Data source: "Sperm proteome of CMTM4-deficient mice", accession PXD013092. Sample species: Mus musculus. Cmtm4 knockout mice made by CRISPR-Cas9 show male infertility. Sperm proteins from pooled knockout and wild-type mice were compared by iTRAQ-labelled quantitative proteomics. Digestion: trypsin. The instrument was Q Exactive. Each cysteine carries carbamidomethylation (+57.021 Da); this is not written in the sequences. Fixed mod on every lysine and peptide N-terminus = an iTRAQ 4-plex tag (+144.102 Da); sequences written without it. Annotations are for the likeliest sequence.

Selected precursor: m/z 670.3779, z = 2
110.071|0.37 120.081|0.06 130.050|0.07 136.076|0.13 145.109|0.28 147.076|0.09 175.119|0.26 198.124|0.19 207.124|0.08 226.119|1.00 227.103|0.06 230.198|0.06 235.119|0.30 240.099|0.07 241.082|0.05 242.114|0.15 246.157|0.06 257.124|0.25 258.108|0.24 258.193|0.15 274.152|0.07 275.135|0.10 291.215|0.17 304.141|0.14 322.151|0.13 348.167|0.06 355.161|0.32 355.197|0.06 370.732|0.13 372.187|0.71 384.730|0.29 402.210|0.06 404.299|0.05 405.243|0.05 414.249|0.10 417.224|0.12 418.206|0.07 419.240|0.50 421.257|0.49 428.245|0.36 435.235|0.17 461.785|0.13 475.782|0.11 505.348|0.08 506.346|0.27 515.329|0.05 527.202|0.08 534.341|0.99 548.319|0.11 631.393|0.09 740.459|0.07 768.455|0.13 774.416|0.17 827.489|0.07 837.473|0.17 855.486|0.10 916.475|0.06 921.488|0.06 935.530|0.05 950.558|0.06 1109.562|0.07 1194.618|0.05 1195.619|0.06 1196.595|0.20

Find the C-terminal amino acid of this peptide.
Glutamine (Q).

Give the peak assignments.
y1 +Q: 147.08
y2 +Q: 275.14
y3 +P: 372.19
b1 +I: 258.19
b2 +Y: 421.26
b3 +L: 534.34
b4 +P: 631.39
b5 +H: 768.46
b5(2+): 384.73
b6 +S: 855.49
b6(2+): 428.25
y1-NH3: 130.05
y2-H2O: 257.12
y2-NH3: 258.11
y3-NH3: 355.16
b6-H2O: 837.47
b6-H2O(2+): 419.24
b7-H2O: 950.56
b7-H2O(2+): 475.78
a1: 230.20
a3: 506.35
a5: 740.46
a6: 827.49
internal PQ-CO: 198.12
internal PH-CO: 207.12
internal PQ: 226.12
internal PH: 235.12
internal PHS-H2O: 304.14
internal PHS: 322.15
internal LPHS: 435.24
H immonium: 110.07
Y immonium: 136.08
tag ion: 145.11

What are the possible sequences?
1. IYLPHSLPQQ (prob. 0.99)

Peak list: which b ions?
b1, b2, b3, b4, b5 and b6.

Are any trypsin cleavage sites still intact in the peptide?
No.